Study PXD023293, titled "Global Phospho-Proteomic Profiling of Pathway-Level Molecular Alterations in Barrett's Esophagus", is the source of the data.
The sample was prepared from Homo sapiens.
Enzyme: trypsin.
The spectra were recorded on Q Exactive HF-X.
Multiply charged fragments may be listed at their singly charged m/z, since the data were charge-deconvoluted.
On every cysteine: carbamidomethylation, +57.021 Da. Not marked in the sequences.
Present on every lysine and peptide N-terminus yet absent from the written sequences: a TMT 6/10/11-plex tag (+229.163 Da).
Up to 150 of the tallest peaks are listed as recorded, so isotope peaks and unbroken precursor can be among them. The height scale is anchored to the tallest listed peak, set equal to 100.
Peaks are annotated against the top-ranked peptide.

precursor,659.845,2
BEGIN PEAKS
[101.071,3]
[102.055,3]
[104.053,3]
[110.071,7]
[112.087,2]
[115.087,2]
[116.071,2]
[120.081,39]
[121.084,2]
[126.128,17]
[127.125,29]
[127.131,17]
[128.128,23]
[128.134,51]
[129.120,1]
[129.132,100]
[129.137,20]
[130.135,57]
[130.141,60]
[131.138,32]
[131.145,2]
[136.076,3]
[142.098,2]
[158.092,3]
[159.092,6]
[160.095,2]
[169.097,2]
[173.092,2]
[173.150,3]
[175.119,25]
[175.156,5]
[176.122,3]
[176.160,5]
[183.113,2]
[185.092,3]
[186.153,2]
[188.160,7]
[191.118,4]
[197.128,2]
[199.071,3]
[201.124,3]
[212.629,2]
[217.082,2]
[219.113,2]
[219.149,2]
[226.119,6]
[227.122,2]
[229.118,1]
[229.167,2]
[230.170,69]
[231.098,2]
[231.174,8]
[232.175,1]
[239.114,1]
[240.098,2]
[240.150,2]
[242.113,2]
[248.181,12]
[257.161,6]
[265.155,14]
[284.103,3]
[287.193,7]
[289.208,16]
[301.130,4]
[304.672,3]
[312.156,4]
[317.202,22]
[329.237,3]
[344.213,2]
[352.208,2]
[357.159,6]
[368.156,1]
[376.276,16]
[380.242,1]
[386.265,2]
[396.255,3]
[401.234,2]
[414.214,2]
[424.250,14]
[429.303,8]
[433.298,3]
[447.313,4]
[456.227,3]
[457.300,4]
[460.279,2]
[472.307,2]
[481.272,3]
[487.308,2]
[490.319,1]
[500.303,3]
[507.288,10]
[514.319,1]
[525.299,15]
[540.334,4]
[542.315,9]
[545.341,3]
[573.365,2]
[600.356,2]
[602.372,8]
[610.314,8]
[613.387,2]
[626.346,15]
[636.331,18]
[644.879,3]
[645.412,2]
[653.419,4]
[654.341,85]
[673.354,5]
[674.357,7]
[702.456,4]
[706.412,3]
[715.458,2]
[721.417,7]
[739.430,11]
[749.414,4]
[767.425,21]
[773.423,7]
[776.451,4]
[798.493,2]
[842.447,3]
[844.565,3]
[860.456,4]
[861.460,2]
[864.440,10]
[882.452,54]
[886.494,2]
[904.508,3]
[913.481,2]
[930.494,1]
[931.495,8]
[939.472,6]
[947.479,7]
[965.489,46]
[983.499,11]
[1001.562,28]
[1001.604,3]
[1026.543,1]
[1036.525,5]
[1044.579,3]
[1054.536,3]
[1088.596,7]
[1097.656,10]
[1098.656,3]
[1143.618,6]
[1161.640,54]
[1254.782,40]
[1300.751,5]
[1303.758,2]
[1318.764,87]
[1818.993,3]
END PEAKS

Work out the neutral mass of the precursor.
A neutral mass of 1317.675 Da follows from (m/z − 1.00728) × 2.

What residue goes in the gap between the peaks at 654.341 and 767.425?
The residue matching the gap of 113.084 is leucine or isoleucine (L/I), residue mass 113.084.

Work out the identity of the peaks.
y2 (265.16) | b1 (287.19) | b2 (424.25) | b3 (525.30) | b4 (654.34) | b5 (767.43) | b6 (882.45) | b7 (983.50) | b8 (1054.54) | b3-18 (507.29) | b4-18 (636.33) | b5-18 (749.41) | b6-18 (864.44) | b7-18 (965.49) | b8-18 (1036.53) | a2 (396.26) | a4 (626.35) | a5 (739.43) | a8 (1026.54) | HTE internal (368.16) | Imm-E (102.06) | Imm-H (110.07) | Imm-F (120.08) | intact tag (230.17) | reporter (126.13) | reporter (127.13) | reporter (127.13) | reporter (128.13) | reporter (128.13) | reporter (129.13) | reporter (129.14) | reporter (130.14) | reporter (130.14) | reporter (131.14) | reporter (131.15) | Imm-F M+1 (121.08) | intact tag M+1 (231.17) | intact tag M+2 (232.18)

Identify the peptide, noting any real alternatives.
GHTEIDTAFV, 99%

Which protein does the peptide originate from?
Aldo-keto reductase family 7 member A3 (AKR7A3, O95154), residues 39 to 48.

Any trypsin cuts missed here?
Count: 0.

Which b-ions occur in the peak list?
b1, b2, b3, b4, b5, b6, b7 and b8.

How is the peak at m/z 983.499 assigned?
m/z 983.499 is labelled b7, which refers to the first 7 residues (GHTEIDT), charge 1+.